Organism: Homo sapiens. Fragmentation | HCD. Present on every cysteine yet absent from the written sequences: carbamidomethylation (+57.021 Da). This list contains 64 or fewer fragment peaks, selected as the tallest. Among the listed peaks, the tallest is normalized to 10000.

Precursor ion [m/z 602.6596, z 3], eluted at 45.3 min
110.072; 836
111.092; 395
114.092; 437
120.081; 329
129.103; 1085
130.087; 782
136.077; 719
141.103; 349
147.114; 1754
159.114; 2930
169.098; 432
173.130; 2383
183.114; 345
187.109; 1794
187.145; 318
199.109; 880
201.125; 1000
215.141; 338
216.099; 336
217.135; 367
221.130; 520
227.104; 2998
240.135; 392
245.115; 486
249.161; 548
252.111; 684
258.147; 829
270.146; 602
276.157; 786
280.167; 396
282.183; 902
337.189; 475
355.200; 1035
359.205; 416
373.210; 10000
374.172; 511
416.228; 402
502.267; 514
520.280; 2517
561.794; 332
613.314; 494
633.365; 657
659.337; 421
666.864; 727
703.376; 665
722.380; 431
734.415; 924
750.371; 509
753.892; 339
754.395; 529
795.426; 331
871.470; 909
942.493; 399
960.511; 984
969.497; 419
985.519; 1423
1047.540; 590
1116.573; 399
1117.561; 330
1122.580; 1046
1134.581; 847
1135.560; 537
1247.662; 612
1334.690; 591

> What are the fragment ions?
ion	m/z
immonium H	110.072
immonium F	120.081
y1-H2O+	129.103
y1-NH3+	130.087
y1+	147.114
a2+	159.114
b2-H2O+	169.098
internal SL-CO	173.130
internal SL-H2O	183.114
b2+	187.109
internal TL-CO	187.145
internal PE-CO	199.109
internal SL	201.125
internal TL	215.141
internal PE	227.104
internal HN	252.111
y2-H2O+	258.147
y2+	276.157
b3-H2O+	282.183
y3-H2O+	355.200
y3+	373.210
internal FPE	374.172
y4-H2O+	502.267
y4+	520.280
y9++	561.794
y5+	633.365
y11++	666.864
y6+	734.415
y13++	753.892
y13++ isotope	754.395
y7+	871.470
y8+	985.519
y9+	1122.580

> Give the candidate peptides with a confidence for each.
VSLSSPLHNHTLFPEK (prob. 0.99)

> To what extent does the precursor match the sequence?
Referenced to the computed m/z of 602.6563, the error is +5.4 ppm.